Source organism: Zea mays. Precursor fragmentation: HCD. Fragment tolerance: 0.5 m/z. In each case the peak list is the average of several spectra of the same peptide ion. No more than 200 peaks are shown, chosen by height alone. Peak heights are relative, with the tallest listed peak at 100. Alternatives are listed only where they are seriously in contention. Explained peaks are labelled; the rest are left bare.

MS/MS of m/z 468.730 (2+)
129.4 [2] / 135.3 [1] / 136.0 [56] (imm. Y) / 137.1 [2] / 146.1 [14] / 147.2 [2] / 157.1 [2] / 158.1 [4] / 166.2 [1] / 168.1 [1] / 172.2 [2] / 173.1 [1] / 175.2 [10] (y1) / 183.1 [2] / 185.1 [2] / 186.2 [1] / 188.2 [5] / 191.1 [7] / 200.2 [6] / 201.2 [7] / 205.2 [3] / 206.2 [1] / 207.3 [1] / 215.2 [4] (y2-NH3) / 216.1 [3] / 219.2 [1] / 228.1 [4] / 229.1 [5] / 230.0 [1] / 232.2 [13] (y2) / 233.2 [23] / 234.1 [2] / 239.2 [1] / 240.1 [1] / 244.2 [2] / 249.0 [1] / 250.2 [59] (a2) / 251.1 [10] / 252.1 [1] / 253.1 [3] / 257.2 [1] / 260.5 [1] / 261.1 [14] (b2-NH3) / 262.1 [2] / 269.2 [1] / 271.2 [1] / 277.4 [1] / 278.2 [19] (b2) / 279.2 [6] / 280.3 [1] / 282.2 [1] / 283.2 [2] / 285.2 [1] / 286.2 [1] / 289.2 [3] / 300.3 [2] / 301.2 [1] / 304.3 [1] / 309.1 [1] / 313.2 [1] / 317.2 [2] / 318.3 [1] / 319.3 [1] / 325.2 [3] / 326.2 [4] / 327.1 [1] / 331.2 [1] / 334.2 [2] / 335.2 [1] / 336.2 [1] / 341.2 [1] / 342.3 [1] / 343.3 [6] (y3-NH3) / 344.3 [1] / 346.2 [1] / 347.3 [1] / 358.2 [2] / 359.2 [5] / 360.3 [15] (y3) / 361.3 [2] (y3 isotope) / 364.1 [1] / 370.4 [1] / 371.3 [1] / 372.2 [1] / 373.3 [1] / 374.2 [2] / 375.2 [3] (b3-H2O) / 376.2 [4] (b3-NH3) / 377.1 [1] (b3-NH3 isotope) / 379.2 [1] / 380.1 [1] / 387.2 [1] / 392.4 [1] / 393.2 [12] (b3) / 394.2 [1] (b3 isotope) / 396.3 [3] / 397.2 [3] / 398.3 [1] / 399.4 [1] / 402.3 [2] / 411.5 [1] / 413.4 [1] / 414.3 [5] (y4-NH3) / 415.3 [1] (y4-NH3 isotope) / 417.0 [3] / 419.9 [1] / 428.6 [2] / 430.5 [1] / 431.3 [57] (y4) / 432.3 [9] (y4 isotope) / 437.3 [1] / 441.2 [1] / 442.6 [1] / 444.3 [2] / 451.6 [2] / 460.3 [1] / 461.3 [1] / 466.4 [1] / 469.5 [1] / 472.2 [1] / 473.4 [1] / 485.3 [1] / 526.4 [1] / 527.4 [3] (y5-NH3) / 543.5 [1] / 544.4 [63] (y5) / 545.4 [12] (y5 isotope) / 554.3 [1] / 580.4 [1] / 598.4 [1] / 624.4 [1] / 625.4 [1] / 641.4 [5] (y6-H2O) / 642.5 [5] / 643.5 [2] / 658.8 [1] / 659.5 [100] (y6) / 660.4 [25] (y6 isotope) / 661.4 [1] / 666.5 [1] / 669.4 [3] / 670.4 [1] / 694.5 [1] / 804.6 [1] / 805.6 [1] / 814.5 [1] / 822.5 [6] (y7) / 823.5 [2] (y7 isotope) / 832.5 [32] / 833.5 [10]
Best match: NYDIAQGR
Confidence in the match: 0.99
Lower-ranked matches: none found
Modified residues: none; Molecular formula: C39H61N13O14; Bond coverage: 7 of 7; Protein: Protein IN2-1 (IN2-1, P49248); Protein's organism: Zea mays; Stretches of unproven order: none